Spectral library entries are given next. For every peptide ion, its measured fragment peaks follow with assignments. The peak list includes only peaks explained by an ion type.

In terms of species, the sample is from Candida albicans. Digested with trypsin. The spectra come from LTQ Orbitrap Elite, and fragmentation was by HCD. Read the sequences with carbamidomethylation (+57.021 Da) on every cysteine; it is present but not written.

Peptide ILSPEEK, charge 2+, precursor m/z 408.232
102.056 <23> (immonium E)
129.103 <33> (y1-18)
130.087 <14> (y1-17)
147.114 <25> (y1)
157.098 <21> (internal SP-28)
183.114 <13> (internal LS-18)
185.093 <23> (internal SP)
199.109 <11> (internal PE-28)
199.182 <100> (a2)
201.125 <10> (internal LS)
227.104 <24> (internal PE)
227.177 <28> (b2)
258.146 <35> (y2-18)
276.157 <46> (y2)
296.125 <16> (internal SPE-18)
314.137 <21> (internal SPE)
356.147 <21> (internal PEE)
387.190 <19> (y3-18)
405.201 <10> (y3)
443.181 <16> (internal SPEE)
502.254 <71> (y4)
571.275 <11> (y5-18)
589.287 <88> (y5)
702.372 <29> (y6)
Probability: 0.99

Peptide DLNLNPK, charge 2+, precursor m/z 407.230
129.103 <31> (y1-18)
130.087 <24> (y1-17)
147.114 <43> (y1)
200.140 <6> (internal LN-28)
201.125 <100> (a2)
226.156 <8> (y2-18)
227.140 <11> (y2-17)
228.135 <15> (internal LN)
229.120 <8> (b2)
244.167 <48> (y2)
341.183 <7> (y3-17)
342.179 <5> (internal NLN)
358.211 <10> (y3)
471.297 <6> (y4)
568.313 <8> (y5-17)
585.339 <22> (y5)
Probability: 0.99

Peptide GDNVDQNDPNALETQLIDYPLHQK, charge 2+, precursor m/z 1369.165
110.072 <26> (immonium H)
212.104 <10> (internal PN)
244.094 <14> (internal DQ)
258.146 <10> (y2-17)
266.126 <15> (internal HQ)
275.173 <13> (y2)
283.142 <14> (internal PNA)
287.101 <40> (b3)
348.204 <11> (internal PLH)
358.137 <15> (internal DQN)
358.175 <28> (a4)
386.170 <26> (b4)
412.233 <43> (y3)
473.164 <25> (internal DQND)
501.198 <14> (b5)
612.234 <9> (b6-17)
622.371 <100> (y5)
629.262 <12> (b6)
726.271 <9> (b7-17)
785.435 <83> (y6)
841.299 <13> (b8-17)
858.324 <24> (b8)
900.463 <48> (y7)
940.509 <12> (y16^2)
1013.548 <22> (y8)
1126.630 <16> (y9)
1355.741 <27> (y11)
1484.790 <28> (y12)
1597.863 <16> (y13)
1598.879 <20> (y13 13C)
1668.905 <10> (y14)
1862.989 <10> (y16-17)
1880.004 <64> (y16)
Probability: 0.99

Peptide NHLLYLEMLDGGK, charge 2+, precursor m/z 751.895
102.056 <6> (immonium E)
110.072 <24> (immonium H)
129.103 <19> (y1-18)
130.087 <8> (y1-17)
136.076 <17> (immonium Y)
147.114 <14> (y1)
204.136 <10> (y2)
215.140 <6> (internal LE-28)
224.116 <9> (a2)
235.084 <53> (b2-17)
243.135 <6> (internal LE)
251.152 <6> (internal HL)
252.111 <100> (b2)
261.157 <27> (y3)
277.156 <7> (internal LY)
347.185 <7> (b3-18)
348.167 <12> (b3-17)
365.195 <50> (b3)
376.185 <17> (y4)
461.253 <6> (b4-17)
478.280 <10> (b4)
489.270 <9> (y5)
620.311 <12> (y6)
749.356 <9> (y7)
862.440 <11> (y8)
1025.502 <16> (y9)
1138.588 <20> (y10)
1251.677 <12> (y11)
Probability: 0.99